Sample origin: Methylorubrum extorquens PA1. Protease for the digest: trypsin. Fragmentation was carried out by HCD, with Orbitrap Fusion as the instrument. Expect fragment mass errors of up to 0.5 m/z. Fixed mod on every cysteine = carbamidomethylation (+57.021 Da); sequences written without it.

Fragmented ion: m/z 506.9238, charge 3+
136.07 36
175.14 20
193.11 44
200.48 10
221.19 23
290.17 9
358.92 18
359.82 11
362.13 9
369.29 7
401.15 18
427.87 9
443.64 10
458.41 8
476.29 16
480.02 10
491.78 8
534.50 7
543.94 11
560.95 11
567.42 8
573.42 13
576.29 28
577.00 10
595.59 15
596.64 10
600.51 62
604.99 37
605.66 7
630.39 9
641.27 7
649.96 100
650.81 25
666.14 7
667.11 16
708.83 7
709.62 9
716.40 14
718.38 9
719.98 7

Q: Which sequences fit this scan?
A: {"GYVLREPVEGEDR": 0.99}

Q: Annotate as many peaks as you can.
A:
immonium Y 136.07
y1 175.14
a2 193.11
b2 221.19
y2 290.17
y7^2 or y3-H2O 401.15
y4 476.29
y9^2 543.94
y10^2 600.51
y5 604.99
y11^2 649.96
b6 718.38

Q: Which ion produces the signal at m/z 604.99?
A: The ion y5 gives the peak at m/z 604.99; it corresponds to the last 5 residues (EGEDR), charge 1+.

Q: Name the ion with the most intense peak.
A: That peak, m/z 649.96, is y11^2: the last 11 residues (VLREPVEGEDR), charge 2+.